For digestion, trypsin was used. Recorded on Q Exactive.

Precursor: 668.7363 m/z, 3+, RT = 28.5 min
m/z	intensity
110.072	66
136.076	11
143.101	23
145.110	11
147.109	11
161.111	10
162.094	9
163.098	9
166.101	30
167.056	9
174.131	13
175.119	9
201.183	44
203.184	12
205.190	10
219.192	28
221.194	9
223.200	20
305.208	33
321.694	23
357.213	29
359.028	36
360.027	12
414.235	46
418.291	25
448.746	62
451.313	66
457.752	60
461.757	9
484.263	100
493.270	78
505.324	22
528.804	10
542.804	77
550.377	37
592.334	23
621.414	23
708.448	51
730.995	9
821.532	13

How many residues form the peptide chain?
It has 14 residues.

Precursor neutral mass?
2003.187 Da, calculated as (m/z − 1.00728) × 3.

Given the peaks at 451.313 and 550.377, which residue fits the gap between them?
The two peaks differ by 99.064; this matches valine (V), residue mass 99.068.

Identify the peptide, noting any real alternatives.
(itraq8)-LSHANSAVVLSAVK(itraq8)
ID confidence: almost certain, 99%

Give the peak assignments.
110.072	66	Imm-H
136.076	11	unassigned
143.101	23	unassigned
145.110	11	unassigned
147.109	11	unassigned
161.111	10	unassigned
162.094	9	unassigned
163.098	9	unassigned
166.101	30	unassigned
167.056	9	unassigned
174.131	13	unassigned
175.119	9	unassigned
201.183	44	unassigned
203.184	12	unassigned
205.190	10	unassigned
219.192	28	unassigned
221.194	9	unassigned
223.200	20	unassigned
305.208	33	tag ion
321.694	23	b3^2+
357.213	29	b4^2+
359.028	36	unassigned
360.027	12	unassigned
414.235	46	b5^2+
418.291	25	b1
448.746	62	b6-H2O^2+
451.313	66	y1
457.752	60	b6^2+
461.757	9	unassigned
484.263	100	b7-H2O^2+
493.270	78	b7^2+
505.324	22	b2
528.804	10	unassigned
542.804	77	b8^2+
550.377	37	y2
592.334	23	b9^2+
621.414	23	y3
708.448	51	y4
730.995	9	unassigned
821.532	13	y5

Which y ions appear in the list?
y1, y2, y3, y4 and y5.

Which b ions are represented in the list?
b1, b2, b3, b4, b5, b6, b7, b8 and b9.

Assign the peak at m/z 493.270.
What appears at m/z 493.270 is b7^2+, namely the first 7 residues (LSHANSA), charge 2+.

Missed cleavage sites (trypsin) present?
No site was missed.